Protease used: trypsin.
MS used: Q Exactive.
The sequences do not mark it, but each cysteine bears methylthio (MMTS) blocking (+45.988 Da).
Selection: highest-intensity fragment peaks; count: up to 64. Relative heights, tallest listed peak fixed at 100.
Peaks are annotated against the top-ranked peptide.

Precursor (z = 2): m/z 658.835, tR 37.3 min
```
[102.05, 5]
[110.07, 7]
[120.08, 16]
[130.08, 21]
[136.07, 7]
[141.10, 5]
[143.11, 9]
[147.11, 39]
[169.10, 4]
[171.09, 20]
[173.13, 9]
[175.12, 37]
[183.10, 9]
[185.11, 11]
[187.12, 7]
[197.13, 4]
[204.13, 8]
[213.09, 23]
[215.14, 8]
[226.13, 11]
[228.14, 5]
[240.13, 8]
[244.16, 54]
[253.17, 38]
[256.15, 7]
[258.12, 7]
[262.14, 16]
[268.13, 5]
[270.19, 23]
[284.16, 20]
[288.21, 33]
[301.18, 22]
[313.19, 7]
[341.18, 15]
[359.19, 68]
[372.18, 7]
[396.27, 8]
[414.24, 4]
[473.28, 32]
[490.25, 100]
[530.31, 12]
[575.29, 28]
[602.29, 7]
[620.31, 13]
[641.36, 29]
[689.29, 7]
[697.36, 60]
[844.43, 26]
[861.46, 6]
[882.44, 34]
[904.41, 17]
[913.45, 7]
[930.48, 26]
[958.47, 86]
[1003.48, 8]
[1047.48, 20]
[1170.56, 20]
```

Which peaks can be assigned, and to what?
mz,ion
147.11,y1
359.19,y3
620.31,y5
1047.48,y10
602.29,y11++
270.19,b2
697.36,b7
844.43,b8
958.47,b9
1170.56,b11
130.08,y1-NH3
341.18,y3-H2O
253.17,b2-NH3
930.48,a9
141.10,int. PA-CO
169.10,int. PA
120.08,imm. F

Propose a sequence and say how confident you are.
IRPASGDFNPDK
Conf.: 99%

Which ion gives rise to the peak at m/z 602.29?
The signal at m/z 602.29 corresponds to y11++, namely the last 11 residues (RPASGDFNPDK), charge 2+.

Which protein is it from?
Filamin B (FLNB, A0A1D5NYG3), residues 655 to 666; number of other genes with the same peptide: 1.

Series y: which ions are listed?
y1, y3, y5, y10 and y11.

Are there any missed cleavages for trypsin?
None present.